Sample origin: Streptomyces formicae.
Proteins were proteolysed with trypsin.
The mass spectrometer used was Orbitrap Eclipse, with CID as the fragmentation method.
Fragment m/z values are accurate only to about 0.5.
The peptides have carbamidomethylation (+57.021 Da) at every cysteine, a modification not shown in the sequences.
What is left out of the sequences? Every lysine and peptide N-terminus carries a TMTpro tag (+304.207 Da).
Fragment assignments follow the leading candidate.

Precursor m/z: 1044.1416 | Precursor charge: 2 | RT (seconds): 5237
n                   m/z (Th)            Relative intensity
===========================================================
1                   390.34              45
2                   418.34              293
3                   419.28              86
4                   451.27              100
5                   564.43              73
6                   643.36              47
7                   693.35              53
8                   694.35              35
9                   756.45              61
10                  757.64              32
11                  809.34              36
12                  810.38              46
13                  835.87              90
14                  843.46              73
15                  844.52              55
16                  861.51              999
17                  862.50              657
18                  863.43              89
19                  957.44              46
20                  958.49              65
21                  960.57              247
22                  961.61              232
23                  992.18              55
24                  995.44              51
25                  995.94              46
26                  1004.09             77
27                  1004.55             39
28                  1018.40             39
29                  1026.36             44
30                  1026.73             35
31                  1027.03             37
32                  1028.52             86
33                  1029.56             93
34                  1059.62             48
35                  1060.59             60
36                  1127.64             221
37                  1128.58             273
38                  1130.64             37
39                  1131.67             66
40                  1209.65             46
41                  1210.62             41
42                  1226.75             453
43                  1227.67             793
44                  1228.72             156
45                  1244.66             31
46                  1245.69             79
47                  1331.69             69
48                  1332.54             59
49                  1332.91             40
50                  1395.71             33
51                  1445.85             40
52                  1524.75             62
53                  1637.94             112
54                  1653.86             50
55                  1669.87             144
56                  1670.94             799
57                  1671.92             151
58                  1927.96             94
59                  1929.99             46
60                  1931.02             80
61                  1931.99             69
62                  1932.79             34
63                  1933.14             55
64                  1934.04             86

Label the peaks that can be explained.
{"451.27": "y1", "564.43": "y2", "693.35": "y3", "861.51": "y5", "960.57": "y6", "1059.62": "y7", "1130.64": "y8", "1244.66": "y9", "1331.69": "y10", "1669.87": "y13", "835.87": "y13++", "418.34": "b1", "643.36": "b3", "756.45": "b4", "957.44": "b6", "1028.52": "b7", "1127.64": "b8", "1226.75": "b9", "1227.67": "y9-NH3", "1209.65": "b9-NH3", "390.34": "a1", "419.28": "b1 isotope", "757.64": "b4 isotope", "862.50": "y5 isotope", "1210.62": "b9-NH3 isotope", "1228.72": "y9-NH3 isotope", "1332.54": "y10 isotope"}

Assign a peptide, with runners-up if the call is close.
- LPQLSNAVVPAELK (0.99)

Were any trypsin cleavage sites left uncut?
No site was missed.

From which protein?
Methylenetetrahydrofolate reductase (KY5_2086c, A0A291Q6N7), residues 214 to 227.

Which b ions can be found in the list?
b1, b3, b4, b6, b7, b8 and b9.

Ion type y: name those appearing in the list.
y1, y2, y3, y5, y6, y7, y8, y9, y10 and y13.